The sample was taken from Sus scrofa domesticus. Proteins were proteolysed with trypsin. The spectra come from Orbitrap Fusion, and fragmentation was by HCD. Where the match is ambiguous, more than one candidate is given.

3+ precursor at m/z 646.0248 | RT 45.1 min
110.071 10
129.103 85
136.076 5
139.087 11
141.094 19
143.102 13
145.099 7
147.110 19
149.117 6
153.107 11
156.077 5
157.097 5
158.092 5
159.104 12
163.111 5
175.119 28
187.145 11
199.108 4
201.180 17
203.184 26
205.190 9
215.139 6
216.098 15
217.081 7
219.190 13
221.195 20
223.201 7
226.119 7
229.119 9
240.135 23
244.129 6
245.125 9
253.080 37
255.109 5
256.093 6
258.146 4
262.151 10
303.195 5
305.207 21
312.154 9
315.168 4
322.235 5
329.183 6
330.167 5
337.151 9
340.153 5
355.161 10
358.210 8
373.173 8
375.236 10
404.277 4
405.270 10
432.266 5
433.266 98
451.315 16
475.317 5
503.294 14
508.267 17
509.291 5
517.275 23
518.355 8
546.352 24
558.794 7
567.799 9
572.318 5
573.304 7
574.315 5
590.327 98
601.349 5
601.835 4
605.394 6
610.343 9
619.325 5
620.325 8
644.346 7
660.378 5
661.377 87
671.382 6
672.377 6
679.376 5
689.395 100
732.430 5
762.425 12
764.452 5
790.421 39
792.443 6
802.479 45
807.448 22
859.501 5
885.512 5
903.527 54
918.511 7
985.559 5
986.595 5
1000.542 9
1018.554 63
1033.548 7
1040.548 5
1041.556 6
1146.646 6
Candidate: QLDEK(+304.21)DTLVSQLSR (99%)
PTMs: an iTRAQ 8-plex tag on K5 | Chemical formula: C75[13C]7H142N23[15N]O29 | Monoisotopic mass: 1935.0580 Da | Share of listed intensity explained: 37% | Backbone bonds with an ion: 9 of 13 | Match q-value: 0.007 | Precursor neutral mass: 1935.053 Da | Residues whose order the peaks leave open: Q1-K5
Peak assignments: y1-NH3 = 158.09, y1 = 175.12, y2-NH3 = 245.13, y2 = 262.15, DTL-H2O internal = 312.15, VSQ internal = 315.17, a3 = 329.18, DTL internal = 330.17, b3-NH3 = 340.15, y3-NH3 = 358.21, y3 = 375.24, y4 = 503.29, b6-H2O++ = 508.27, b6++ = 517.28, b7-H2O++ = 558.79, b7++ = 567.80, y5-H2O = 572.32, y5-NH3 = 573.30, y5 = 590.33, y6-H2O = 671.38, y6 = 689.40, y7 = 802.48, y8-H2O = 885.51, y8 = 903.53, y9-H2O = 1000.54, y9 = 1018.55, b6 = 1033.55